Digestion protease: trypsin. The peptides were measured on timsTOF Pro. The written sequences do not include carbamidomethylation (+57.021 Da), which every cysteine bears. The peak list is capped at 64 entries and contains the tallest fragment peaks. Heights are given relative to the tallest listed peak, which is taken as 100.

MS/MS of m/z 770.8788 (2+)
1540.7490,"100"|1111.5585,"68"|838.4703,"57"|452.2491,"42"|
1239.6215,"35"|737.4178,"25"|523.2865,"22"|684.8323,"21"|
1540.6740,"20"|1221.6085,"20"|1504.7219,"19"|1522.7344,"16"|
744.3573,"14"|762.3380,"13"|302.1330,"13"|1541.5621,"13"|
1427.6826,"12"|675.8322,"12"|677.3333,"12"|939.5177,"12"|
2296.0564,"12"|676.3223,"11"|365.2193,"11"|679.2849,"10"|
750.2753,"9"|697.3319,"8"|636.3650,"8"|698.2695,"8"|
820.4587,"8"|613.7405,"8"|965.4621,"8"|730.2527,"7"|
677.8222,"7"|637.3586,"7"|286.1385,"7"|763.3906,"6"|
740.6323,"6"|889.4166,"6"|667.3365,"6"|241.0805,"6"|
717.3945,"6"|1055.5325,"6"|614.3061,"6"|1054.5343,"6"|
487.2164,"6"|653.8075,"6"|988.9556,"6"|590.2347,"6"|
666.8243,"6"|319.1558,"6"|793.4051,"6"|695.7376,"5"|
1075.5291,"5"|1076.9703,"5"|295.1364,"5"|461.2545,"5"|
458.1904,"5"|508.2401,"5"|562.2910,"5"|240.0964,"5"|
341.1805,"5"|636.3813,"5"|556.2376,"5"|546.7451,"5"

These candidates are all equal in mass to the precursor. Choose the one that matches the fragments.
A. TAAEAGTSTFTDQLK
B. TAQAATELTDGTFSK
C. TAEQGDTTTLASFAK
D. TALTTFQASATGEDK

Option C. Matches among the b and y ions: 1 for A, 1 for B, 13 for C and 2 for D.

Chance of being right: 99%
Peak identities: 302.1330 b3, 365.2193 y3, 452.2491 y4, 461.2545 y9-H2O 2+, 487.2164 b5, 523.2865 y5, 636.3650 y6, 675.8322 y13-H2O 2+, 676.3223 y13-NH3 2+, 684.8323 y13 2+, 737.4178 y7, 820.4587 y8-H2O, 838.4703 y8, 939.5177 y9, 1054.5343 y10, 1055.5325 y10 M+1, 1111.5585 y11, 1221.6085 y12-H2O, 1239.6215 y12, 1540.7490 prec